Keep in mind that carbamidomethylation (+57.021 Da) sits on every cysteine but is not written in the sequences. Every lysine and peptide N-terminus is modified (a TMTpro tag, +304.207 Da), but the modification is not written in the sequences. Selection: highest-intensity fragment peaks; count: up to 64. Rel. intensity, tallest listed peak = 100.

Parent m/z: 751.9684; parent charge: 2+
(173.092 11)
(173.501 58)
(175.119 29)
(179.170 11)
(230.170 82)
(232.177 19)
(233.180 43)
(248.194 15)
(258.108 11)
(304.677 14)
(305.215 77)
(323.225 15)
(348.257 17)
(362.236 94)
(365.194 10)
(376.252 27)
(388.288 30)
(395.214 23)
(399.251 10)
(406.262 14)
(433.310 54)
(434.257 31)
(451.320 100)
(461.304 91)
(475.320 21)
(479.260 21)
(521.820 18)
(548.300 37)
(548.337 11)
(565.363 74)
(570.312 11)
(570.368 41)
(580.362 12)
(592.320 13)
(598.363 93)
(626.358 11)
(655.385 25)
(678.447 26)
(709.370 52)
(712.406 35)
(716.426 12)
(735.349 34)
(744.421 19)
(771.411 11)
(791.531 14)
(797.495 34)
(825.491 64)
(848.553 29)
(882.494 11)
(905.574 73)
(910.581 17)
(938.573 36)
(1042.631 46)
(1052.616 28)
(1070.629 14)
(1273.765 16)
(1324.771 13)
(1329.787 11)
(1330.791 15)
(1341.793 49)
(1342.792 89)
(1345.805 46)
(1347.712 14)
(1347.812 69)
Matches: {"GVHGGLINK": "80%", "GVHGGILNK": "20%"}
Precursor neutral mass: 1501.922 Da
Matched peaks for the leading candidate: 305.22 whole tag; 362.24 b1; 365.19 internal-HGGL; 433.31 a2; 451.32 y1; 461.30 b2; 521.82 y7²⁺; 548.34 y2-NH3; 565.36 y2; 570.37 a3; 598.36 b3; 655.39 b4; 678.45 y3; 712.41 b5; 791.53 y4; 797.50 a6; 825.49 b6; 848.55 y5; 905.57 y6; 910.58 a7; 938.57 b7; 1042.63 y7; 1052.62 b8

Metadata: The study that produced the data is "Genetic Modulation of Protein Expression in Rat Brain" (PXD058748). Species: Rattus norvegicus. Conditions of this sample: material: whole brain. The digesting enzyme was trypsin. Fragment spectra were generated by HCD and measured on Orbitrap Fusion.